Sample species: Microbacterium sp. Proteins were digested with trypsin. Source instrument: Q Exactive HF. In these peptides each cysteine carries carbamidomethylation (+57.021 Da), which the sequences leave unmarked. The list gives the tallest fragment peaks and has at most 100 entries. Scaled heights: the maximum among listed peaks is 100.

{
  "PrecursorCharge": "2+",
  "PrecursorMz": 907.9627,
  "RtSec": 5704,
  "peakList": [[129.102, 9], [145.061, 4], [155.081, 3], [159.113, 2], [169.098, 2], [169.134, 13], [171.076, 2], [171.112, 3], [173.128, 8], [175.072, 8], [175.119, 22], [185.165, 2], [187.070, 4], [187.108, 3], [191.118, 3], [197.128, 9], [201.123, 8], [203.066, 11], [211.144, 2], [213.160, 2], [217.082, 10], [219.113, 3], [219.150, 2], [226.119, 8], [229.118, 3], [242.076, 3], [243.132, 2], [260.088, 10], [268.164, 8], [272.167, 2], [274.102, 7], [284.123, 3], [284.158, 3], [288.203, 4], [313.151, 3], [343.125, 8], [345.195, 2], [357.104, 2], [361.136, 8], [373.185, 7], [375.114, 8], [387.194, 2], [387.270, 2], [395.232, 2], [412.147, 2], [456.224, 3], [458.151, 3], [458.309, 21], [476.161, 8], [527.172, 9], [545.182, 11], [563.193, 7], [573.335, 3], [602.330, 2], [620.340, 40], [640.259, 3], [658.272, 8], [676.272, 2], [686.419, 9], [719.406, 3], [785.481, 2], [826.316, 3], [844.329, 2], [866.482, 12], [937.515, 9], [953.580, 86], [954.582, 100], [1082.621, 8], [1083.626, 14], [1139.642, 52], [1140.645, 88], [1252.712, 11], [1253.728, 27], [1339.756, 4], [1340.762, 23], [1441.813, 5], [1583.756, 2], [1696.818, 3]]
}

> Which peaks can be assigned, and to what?
175.119	y1
288.203	y2
387.270	y3
458.309	y4
573.335	y5
686.419	y6
785.481	y7
953.580	y9
1082.621	y10
1139.642	y11
1339.756	y13
203.066	b2
260.088	b3
375.114	b4
476.161	b5
563.193	b6
676.272	b7
242.076	b3-H2O
357.104	b4-H2O
458.151	b5-H2O
545.182	b6-H2O
658.272	b7-H2O
844.329	b9-H2O
175.072	a2
268.164	int(PAV)
274.102	int(GDT)
284.123	int(GEP)
361.136	int(SGDT)
954.582	y9 iso1

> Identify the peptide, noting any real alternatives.
- DSGDTSLGEPAVLDAVIR: 99%